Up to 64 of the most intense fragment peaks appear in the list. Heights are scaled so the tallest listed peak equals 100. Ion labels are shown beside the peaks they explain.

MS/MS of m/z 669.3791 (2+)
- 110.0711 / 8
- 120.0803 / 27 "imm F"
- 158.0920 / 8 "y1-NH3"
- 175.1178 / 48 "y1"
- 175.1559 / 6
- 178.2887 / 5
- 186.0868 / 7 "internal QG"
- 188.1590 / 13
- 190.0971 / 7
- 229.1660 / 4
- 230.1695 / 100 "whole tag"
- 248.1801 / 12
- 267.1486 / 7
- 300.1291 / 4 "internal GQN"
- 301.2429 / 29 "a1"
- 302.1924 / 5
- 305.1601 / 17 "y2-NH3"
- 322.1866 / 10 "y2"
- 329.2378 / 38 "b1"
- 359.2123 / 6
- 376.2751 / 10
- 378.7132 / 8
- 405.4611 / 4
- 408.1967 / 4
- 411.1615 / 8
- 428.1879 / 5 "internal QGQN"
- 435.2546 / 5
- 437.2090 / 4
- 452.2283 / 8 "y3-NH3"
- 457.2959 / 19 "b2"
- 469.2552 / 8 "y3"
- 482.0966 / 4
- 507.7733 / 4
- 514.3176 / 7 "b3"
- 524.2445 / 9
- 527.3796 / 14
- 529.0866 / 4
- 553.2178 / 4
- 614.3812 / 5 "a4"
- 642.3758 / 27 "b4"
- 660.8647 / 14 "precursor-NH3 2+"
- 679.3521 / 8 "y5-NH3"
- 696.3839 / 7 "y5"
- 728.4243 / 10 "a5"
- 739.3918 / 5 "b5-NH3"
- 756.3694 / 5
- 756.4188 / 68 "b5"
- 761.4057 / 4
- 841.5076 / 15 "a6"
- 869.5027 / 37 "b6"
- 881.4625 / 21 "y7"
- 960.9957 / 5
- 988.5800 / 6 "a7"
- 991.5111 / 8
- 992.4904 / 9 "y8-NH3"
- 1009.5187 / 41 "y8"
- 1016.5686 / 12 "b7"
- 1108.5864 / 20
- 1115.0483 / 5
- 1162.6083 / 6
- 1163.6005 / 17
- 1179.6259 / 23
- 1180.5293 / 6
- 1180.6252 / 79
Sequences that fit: {"(tmt)-VQGQNLFFR": "very strong, 99%"}
Modified residues: a TMT 6/10/11-plex tag on the N-terminus
Formula: C59[13C]4H97N16[15N]O15
Calculated mass: 1336.7455 Da
From protein: Putative protein-lysine deacylase ABHD14B (Abhd14b, Q8VCR7)
Protein's organism: Mus musculus
Measured neutral mass: 1336.744 Da
Residues whose order the peaks leave open: none

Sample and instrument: Taxon: Mus musculus. Experimental condition: strain: C57BL/6J; genotype: wild type. Proteins were digested with trypsin. MS instrument: Orbitrap Fusion Lumos.